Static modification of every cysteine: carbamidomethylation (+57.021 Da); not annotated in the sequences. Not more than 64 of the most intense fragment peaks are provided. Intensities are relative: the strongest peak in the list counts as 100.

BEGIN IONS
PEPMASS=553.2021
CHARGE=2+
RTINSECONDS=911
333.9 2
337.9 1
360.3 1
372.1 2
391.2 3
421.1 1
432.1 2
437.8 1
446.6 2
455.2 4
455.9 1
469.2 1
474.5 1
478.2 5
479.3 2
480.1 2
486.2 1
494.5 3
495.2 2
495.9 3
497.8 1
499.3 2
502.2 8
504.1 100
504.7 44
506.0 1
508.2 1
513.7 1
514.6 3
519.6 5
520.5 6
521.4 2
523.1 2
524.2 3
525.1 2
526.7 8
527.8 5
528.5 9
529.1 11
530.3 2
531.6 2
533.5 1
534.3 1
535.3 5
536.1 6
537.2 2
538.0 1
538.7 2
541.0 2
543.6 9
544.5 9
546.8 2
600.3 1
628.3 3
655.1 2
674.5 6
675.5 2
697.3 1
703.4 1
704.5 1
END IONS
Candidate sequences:
1. S(ph)PS(ph)PVSSER (99%)
Mods: phosphorylation on S1 and phosphorylation on S3 | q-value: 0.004 | Protein's organism: Mus musculus | Precursor neutral mass: 1104.390 Da | Order not fixed by the main ion series: S1-S3, S7-R9
Annotation: y3 (391.2); y4 (478.2); y4 isotope (479.3); precursor-H3PO4(2+) (504.1); b4 (529.1); precursor-H2O(2+) (544.5); b5 (628.3); y6 (674.5); y6 isotope (675.5)

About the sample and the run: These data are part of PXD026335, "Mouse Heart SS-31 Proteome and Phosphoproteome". organism=Mus musculus. The study asks how aging changes the heart proteome and phosphoproteome in mice, and whether the mitochondria-targeted peptide elamipretide (SS-31) reverses these changes. Hearts from young mice, old mice, and old mice treated with elamipretide for 8 weeks were analysed by label-free shotgun proteomics. The sample: material: heart; extract: phosphopeptide enrichment (Fe-IMAC); method: LTQ Orbitrap Velos, CID ion trap MS/MS. Digestion: trypsin. Note that fragmentation was by CID. Expect fragment mass errors of up to 0.5 m/z.